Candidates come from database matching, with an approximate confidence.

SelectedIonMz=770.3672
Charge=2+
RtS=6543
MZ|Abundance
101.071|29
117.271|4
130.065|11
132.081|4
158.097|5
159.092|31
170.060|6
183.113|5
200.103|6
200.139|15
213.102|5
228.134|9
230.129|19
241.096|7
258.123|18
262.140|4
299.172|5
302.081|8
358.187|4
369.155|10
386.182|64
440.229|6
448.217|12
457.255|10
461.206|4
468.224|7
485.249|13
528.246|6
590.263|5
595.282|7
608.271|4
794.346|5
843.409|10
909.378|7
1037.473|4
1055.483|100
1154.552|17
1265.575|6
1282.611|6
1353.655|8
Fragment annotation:
101.071 immonium Q
159.092 immonium W
200.103 int(AQ)
200.139 int(QV-CO)
228.134 int(QV)
230.129 a2
258.123 b2
262.140 y2
299.172 int(AQV)
358.187 a3
369.155 b3-NH3
386.182 b3
448.217 y3
457.255 a4
461.206 int(PDFT)
468.224 b4-NH3
485.249 b4
528.246 y8(2+)
595.282 y4
608.271 int(PDFTF)
794.346 int(PDFTFW)
843.409 y6
1037.473 y8-H2O
1055.483 y8
1154.552 y9
1265.575 y10-NH3
1282.611 y10
1353.655 y11
Suggested sequence: WAQVPDFTFWDK
Reliability: 0.99
Competing matches: none found
Molecular formula: C76H98N16O19
Mass error: +0.3 ppm
Cleavages seen: 8 of 11
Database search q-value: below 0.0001
Protein's organism: Liquorilactobacillus hordei

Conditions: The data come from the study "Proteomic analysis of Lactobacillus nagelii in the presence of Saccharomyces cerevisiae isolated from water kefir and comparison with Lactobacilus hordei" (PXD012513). The protein sample was treated with trypsin for digestion. Fragmentation: HCD; instrument: Q Exactive HF.